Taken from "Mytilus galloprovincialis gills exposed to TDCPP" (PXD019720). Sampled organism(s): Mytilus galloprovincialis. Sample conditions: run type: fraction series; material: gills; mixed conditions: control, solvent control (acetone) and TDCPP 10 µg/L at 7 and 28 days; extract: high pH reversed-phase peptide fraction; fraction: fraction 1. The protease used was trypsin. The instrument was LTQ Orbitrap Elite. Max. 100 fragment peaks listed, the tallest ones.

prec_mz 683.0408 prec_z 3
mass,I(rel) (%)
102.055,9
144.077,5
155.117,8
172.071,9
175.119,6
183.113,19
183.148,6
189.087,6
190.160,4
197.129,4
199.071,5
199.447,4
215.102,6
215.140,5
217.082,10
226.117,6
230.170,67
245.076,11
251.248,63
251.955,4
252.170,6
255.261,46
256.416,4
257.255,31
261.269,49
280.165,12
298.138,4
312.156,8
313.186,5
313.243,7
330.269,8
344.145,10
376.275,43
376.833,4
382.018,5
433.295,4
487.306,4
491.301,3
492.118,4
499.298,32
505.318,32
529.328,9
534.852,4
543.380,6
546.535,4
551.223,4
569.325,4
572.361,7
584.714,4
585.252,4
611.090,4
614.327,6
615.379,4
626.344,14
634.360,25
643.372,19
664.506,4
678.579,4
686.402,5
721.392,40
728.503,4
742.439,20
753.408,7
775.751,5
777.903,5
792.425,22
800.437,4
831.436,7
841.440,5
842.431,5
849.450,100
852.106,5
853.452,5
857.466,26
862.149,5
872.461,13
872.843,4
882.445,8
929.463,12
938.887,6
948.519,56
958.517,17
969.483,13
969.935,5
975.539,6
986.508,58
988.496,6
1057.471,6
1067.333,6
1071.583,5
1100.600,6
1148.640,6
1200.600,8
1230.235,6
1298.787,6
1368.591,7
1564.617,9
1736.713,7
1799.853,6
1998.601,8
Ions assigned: 376.28 (y1), 505.32 (y2), 634.36 (y3), 721.39 (y4), 792.43 (y5), 849.45 (y6), 948.52 (y7), 172.07 (b2), 643.37 (b4), 742.44 (b5), 857.47 (b6), 986.51 (b7), 487.31 (y2-H2O), 831.44 (y6-H2O), 958.52 (y14-NH3²⁺), 626.34 (b4-NH3), 313.19 (b4-H2O²⁺), 969.48 (b7-NH3), 144.08 (a2), 615.38 (a4), 189.09 (int(SE-CO)), 199.07 (int(SE-H2O)), 215.10 (int(VD)), 217.08 (int(SE)), 245.08 (int(DE)), 344.15 (int(VDE)), 529.33 (int(GNK(+229.16))), 572.36 (int(K(+229.16)VD)), 686.40 (int(NK(+229.16)VD)), 102.06 (imm. E), 230.17 (tag ion)
Best match: NGNK(+229.16)VDEIVGASEEK(+229.16), 0.99
PTMs: a TMT 6/10/11-plex tag on K4 and a TMT 6/10/11-plex tag on K15; Mass error: +0.3 ppm; Bonds covered: 12 of 14; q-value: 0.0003; Neutral mass: 2046.101 Da; Order not shown by the fragments: N1-G2, N3-K4